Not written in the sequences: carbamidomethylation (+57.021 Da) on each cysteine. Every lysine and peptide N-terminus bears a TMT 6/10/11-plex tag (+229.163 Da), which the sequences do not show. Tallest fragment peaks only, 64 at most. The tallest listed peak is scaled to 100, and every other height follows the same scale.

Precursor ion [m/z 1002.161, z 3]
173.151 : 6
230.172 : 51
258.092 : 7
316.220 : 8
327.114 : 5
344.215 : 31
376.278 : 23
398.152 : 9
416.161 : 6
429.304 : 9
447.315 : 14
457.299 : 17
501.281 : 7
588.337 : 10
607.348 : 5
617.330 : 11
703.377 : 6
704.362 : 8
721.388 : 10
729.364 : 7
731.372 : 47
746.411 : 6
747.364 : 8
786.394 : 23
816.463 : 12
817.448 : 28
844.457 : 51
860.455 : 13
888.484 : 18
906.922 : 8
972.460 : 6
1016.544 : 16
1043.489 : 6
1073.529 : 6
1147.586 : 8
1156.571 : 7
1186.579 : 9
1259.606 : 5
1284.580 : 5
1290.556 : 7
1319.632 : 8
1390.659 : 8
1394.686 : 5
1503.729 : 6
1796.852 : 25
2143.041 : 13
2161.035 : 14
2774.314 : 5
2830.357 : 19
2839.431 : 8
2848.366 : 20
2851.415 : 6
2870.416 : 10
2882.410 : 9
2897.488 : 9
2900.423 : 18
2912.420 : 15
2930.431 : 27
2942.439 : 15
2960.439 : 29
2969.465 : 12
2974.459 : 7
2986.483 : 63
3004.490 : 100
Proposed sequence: NLCNIPCSALLSSDITASVNCAK with a potassium ion in place of a proton (+37.956 Da) (unlocalised)
Confidence: tentative
Precursor neutral mass: 3003.461 Da
Matched peaks:
  376.278 y1
  447.315 y2
  607.348 y3
  721.388 y4
  2161.035 y18
  344.215 b1
  457.299 b2
  617.330 b3
  731.372 b4
  844.457 b5
  1259.606 b9
  703.377 y4-H2O
  704.362 y4-NH3
  316.220 a1
  429.304 a2
  816.463 a5
  3004.490 parent
  416.161 internal PCSA
  230.172 tag ion

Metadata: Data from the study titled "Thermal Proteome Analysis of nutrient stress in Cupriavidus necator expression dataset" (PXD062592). In terms of species, the sample is from Cupriavidus necator H16. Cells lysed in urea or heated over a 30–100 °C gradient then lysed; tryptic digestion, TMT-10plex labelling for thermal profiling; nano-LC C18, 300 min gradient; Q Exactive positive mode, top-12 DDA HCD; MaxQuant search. Conditions of this sample: strain: H16; material: cells. Digestion was done with trypsin. The peptides were measured on Q Exactive. Multiply charged fragments may be listed at their singly charged m/z, since the data were charge-deconvoluted.